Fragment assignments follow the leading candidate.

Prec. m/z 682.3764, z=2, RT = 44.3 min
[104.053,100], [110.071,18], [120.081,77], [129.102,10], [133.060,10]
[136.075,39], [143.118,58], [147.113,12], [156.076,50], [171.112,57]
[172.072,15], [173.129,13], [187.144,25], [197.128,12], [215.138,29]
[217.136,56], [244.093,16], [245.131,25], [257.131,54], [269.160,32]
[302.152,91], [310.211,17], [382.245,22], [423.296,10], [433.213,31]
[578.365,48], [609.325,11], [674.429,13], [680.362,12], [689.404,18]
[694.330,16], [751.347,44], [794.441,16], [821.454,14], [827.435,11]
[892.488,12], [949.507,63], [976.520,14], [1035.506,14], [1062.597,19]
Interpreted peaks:
ion	m/z
y1	156.076
y2	269.160
y3	382.245
y5	578.365
y7	821.454
y8	892.488
y9	949.507
y10	1062.597
b2	171.112
b3	302.152
y6-17	689.404
a2	143.118
internal PV	197.128
internal IM-28	217.136
internal DQ	244.093
internal IM	245.131
internal PVI	310.211
internal PVIL	423.296
Imm-M	104.053
Imm-H	110.071
Candidate sequences:
#1 GIMLGADQPVILH (99%)
Modified residues: none; Calculated mass: 1362.7330 Da; Explained intensity: 61%; Bonds covered: 9 of 12; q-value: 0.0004; Measured neutral mass: 1362.738 Da; Residues whose order the peaks leave open: G1-I2, D7-Q8, P9-V10

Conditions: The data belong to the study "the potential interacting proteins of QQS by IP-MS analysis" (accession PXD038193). The sample was prepared from Arabidopsis thaliana. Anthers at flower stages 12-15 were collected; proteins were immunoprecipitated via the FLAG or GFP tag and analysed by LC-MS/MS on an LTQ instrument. The digesting enzyme was trypsin. Note that the data were acquired on LTQ with HCD fragmentation.